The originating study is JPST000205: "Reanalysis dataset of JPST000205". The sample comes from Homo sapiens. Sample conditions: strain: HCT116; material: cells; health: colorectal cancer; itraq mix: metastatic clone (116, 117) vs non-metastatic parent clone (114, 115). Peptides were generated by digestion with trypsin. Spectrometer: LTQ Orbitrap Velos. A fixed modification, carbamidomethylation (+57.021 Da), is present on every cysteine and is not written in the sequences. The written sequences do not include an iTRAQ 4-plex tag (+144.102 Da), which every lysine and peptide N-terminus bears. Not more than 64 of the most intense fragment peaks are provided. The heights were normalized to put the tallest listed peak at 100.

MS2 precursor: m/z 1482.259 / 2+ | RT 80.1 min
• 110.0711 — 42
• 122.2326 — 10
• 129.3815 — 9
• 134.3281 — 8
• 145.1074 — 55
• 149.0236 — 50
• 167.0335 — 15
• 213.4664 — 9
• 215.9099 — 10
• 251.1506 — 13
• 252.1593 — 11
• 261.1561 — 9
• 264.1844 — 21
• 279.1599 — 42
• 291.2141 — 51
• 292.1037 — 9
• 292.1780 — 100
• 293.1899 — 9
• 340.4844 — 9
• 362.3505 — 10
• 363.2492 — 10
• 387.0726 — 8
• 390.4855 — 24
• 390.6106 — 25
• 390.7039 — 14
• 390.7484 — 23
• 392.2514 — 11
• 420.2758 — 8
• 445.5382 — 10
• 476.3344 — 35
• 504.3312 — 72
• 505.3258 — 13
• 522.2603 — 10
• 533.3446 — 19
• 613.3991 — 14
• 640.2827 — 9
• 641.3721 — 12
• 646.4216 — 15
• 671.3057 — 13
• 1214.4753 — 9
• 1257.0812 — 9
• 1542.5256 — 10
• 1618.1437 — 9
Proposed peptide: FVIHCNSPVWGADKCEELLEK - 0.90
Modified residues: only the fixed ones | Chemical formula: C124[13C]9H207N32[15N]3O37S2 | Monoisotopic mass: 2962.5047 Da | Share of listed intensity explained: 54% | Bonds covered: 6 of 20 | From protein: Core histone macro-H2A.1 (MACROH2A1, O75367) | Organism: Homo sapiens | Neutral mass: 2962.503 Da
Peak assignments:
110.0711 → imm(H)
145.1074 → intact tag
251.1506 → int. IH
264.1844 → a(1)+
291.2141 → y(1)+
292.1780 → b(1)+
363.2492 → a(2)+
476.3344 → a(3)+
504.3312 → b(3)+
505.3258 → b(3)+ M+1
533.3446 → y(3)+
613.3991 → a(4)+
641.3721 → b(4)+
646.4216 → y(4)+